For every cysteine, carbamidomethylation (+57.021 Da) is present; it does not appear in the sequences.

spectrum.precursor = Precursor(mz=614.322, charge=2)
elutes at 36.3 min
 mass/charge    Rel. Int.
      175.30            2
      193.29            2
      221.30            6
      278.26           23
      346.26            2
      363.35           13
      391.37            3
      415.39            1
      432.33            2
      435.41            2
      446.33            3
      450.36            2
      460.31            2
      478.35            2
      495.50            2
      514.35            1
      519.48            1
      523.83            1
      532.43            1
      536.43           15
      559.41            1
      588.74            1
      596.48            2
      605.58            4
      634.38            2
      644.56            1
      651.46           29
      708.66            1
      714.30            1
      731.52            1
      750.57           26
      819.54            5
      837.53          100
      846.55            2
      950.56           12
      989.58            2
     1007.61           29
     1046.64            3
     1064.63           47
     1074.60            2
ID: YGGLSVDTFLR, secure, 99%
Modified residues: none
Formula: C56H86N14O17
Monoisotopic mass: 1226.6295 Da
Bonds covered: 9 of 10
Order not fixed by the main ion series: F9-L10
Fragment ions: 837.53: y7, 1064.63: y10, 1007.61: y9, 651.46: y5, 750.57: y6, 278.26: b3, 536.43: y4, 363.35: a4, 950.56: y8, 221.30: b2, 819.54: y7-H2O, 605.58: prec-H2O²⁺, 391.37: b4, 1046.64: y10-H2O, 435.41: y3, 175.30: y1, 495.50: y9-H2O²⁺, 478.35: b5, 559.41: b6-H2O

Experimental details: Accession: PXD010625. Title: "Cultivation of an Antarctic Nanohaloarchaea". The sample: run type: fraction series; organism: Candidatus Nanohaloarchaeum antarcticus with Halorubrum lacusprofundi (enrichment co-culture); material: cells (whole cell protein extract); extract: SDS-PAGE gel slice, in-gel trypsin digest; fraction: gel slice 52-95 kDa. Proteins were cut into peptides with trypsin. The peptides were measured on Orbitrap Fusion Lumos. Low-resolution MS/MS; allow 0.5 m/z on fragment masses.